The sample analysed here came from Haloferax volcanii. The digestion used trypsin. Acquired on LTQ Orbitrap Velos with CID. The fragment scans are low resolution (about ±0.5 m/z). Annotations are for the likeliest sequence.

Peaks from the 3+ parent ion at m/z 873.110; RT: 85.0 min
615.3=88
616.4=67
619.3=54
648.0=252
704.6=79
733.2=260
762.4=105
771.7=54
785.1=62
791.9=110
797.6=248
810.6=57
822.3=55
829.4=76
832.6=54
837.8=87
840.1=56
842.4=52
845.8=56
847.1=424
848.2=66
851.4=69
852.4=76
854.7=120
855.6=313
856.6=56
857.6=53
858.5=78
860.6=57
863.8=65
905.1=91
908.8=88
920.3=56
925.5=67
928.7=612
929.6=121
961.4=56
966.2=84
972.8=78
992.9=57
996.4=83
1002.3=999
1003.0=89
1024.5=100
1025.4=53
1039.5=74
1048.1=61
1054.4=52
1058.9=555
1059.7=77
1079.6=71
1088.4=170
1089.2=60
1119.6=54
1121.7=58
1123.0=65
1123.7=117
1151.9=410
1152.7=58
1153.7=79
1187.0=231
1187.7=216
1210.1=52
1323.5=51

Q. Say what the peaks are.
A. {"908.8": "y8", "648.0": "y12++", "704.6": "y13++", "733.2": "y14++", "797.6": "y15++", "847.1": "y16++", "928.7": "y17++", "1058.9": "y19++", "1151.9": "y21++", "1187.0": "y22++", "791.9": "y22+++", "615.3": "b6", "762.4": "b7", "925.5": "b8", "1024.5": "b9", "1153.7": "b10", "855.6": "b16++", "1002.3": "y18++ or b19++", "1025.4": "b9 13C"}

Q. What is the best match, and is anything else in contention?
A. DEAGELFYVEGIGDDVHGVTLLLR
Confidence in the match: very strong

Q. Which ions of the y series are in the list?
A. y8, y12, y13, y14, y15, y16, y17, y19, y21 and y22.

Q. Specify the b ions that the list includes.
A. b6, b7, b8, b9, b10 and b16.